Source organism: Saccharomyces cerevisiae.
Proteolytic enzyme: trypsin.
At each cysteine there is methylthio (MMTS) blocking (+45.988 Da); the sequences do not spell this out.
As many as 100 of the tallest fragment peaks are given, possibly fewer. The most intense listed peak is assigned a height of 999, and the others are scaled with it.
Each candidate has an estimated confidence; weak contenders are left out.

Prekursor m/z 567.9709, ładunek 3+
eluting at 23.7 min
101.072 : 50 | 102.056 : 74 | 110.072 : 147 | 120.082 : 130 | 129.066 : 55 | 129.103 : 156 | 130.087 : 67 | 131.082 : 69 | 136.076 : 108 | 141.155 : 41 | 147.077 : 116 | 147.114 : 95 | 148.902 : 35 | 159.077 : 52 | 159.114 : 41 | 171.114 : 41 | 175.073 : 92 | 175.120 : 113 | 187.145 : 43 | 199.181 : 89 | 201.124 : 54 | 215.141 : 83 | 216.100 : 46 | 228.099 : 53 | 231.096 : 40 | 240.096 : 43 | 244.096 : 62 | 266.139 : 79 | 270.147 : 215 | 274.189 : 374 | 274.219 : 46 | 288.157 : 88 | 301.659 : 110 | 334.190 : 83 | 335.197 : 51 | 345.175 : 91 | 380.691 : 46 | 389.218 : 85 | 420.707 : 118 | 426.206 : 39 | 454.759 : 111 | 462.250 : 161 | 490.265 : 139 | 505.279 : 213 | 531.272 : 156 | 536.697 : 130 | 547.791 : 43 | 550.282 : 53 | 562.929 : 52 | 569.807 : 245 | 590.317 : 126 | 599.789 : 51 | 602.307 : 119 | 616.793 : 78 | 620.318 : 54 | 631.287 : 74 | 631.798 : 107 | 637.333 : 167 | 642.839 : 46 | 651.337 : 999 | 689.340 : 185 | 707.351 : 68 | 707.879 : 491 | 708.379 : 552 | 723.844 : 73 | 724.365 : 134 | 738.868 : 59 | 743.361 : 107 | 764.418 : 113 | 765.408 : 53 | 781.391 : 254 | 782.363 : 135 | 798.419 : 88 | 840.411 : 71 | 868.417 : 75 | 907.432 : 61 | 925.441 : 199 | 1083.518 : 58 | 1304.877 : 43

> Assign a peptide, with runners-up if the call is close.
SSIIYETPAPSRQPR - confident, 99%

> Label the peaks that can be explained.
175.120 y1, 454.759 y8 2+, 505.279 y9 2+, 569.807 y10 2+, 651.337 y11 2+, 707.879 y12 2+, 764.418 y13 2+, 175.073 b2, 288.157 b3, 270.147 b3-H2O, 642.839 b12-H2O 2+, 707.351 b13-NH3 2+, 147.077 a2, 101.072 immonium Q, 102.056 immonium E, 136.076 immonium Y, 708.379 y12 2+ 13C